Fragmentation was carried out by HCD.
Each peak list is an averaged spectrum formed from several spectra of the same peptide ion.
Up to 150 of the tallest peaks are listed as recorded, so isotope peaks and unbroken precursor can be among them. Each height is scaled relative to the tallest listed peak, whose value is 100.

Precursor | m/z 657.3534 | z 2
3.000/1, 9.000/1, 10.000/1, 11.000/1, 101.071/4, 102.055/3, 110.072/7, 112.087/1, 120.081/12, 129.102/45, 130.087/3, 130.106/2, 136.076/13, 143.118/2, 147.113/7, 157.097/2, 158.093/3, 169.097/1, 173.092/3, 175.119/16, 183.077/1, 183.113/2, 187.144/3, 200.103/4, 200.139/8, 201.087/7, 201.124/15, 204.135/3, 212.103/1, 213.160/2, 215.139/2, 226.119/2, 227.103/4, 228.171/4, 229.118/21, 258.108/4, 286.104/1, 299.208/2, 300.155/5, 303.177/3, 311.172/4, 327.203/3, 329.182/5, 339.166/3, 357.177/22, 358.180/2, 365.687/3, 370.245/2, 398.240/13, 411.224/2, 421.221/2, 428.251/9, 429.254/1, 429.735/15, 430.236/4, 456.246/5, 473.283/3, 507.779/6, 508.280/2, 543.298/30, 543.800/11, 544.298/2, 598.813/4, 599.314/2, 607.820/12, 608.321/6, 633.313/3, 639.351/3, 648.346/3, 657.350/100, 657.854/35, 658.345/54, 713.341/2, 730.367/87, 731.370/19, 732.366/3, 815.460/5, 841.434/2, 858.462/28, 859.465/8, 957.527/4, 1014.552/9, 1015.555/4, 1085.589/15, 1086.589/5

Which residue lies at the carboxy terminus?
R = arginine.

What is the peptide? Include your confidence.
VEAGVKPC[Carbamidomethyl]GLGAR (99%)

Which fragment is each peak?
175.119 [y1], 303.177 [y3], 473.283 [y5], 633.313 [y6], 730.367 [y7], 365.687 [y7^2], 858.462 [y8], 429.735 [y8^2], 957.527 [y9], 1014.552 [y10], 507.779 [y10^2], 1085.589 [y11], 543.298 [y11^2], 607.820 [y12^2], 229.118 [b2], 300.155 [b3], 357.177 [b4], 456.246 [b5], 158.093 [y1-NH3], 713.341 [y7-NH3], 598.813 [y12-H2O^2], 339.166 [b4-H2O], 201.124 [a2], 329.182 [a4], 428.251 [a5], 648.346 [parent-H2O^2], 657.350 [parent^2], 129.102 [internal GV-CO], 157.097 [internal GV], 173.092 [internal EA-CO], 183.077 [internal EA-H2O], 201.087 [internal EA], 228.171 [internal VK], 258.108 [internal EAG], 102.055 [immonium E], 112.087 [immonium R-NH3], 130.106 [internal GV-CO+i], 358.180 [b4+i], 429.254 [a5+i], 430.236 [y8^2+i], 508.280 [y10^2+i], 543.800 [y11^2+i], 544.298 [y11^2+2i], 599.314 [y12-H2O^2+i], 608.321 [y12^2+i], 657.854 [parent^2+i], 658.345 [parent^2+2i], 731.370 [y7+i], 732.366 [y7+2i], 859.465 [y8+i], 1015.555 [y10+i], 1086.589 [y11+i]

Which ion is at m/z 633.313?
The peak at m/z 633.313 is assigned to y6, which represents the last 6 residues (CGLGAR), charge 1+.

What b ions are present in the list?
b2, b3, b4 and b5.

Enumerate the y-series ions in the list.
y1, y3, y5, y6, y7, y8, y9, y10, y11 and y12.

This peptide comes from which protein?
Aminomethyltransferase (gcvT, P27248), residues 212 to 224.